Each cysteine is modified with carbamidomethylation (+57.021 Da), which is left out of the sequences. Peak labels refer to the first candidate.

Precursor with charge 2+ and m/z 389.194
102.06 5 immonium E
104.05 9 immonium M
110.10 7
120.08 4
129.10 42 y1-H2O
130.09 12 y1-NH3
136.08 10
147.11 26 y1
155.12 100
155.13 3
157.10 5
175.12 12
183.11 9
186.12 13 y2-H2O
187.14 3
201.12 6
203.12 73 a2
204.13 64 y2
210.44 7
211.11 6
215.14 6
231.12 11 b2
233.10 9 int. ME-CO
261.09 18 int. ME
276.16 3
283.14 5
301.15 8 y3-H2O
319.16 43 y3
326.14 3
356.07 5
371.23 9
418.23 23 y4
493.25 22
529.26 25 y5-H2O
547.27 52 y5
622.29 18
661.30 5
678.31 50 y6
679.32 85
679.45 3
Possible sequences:
1. VMEVDGK (0.99)
PTMs: none | Share of listed intensity explained: 59% | Backbone bonds with an ion: 6 of 6 | Source protein: Glyceraldehyde-3-phosphate dehydrogenase (gapA, Q181T9) | Position in protein: 298-304 | Organism: Clostridioides difficile | Observed mass: 776.373 Da

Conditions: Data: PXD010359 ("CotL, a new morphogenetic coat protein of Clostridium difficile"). Species sampled: Clostridioides difficile 630. Sample conditions: strain: 630; material: spores; extract: total spore proteins, urea 8 M. Digest: trypsin. MS/MS on Q Exactive HF, fragmentation by HCD.